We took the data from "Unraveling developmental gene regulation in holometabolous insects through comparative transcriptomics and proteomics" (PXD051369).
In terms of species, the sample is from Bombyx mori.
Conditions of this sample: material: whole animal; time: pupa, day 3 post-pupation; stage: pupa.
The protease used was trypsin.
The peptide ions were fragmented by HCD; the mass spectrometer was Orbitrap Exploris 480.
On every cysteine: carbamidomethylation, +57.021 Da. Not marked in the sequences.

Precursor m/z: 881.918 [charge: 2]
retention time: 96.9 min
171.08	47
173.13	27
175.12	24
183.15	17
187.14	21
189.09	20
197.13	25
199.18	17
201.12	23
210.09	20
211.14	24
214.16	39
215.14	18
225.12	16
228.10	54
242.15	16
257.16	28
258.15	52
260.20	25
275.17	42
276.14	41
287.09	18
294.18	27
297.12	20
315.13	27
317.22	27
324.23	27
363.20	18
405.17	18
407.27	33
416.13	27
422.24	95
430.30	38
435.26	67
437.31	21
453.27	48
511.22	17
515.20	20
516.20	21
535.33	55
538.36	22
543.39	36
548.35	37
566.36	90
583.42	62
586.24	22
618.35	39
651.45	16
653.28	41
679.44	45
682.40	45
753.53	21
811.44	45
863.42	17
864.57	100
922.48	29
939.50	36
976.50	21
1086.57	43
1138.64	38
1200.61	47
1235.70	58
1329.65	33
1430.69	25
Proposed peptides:
1) GSTSTENFQEFLFQK (0.99)
Explained intensity: 30% | Bond coverage: 10 of 14 | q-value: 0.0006 | From protein: Serine protease gd N-terminal domain-containing protein (A0A8R1WJ41) | Residues: 79-93 | Order not shown by the fragments: G1-S4, Q14-K15
Fragment assignments: 275.17 is y2 +QK; 422.24 is y3 +F; 535.33 is y4 +L; 682.40 is y5 +F; 811.44 is y6 +E; 939.50 is y7 +Q; 1086.57 is y8 +F; 1200.61 is y9 +N; 1329.65 is y10 +E; 1430.69 is y11 +T; 257.16 is y2-H2O; 258.15 is y2-NH3; 922.48 is y7-NH3; 228.10 is b3-H2O; 315.13 is b4-H2O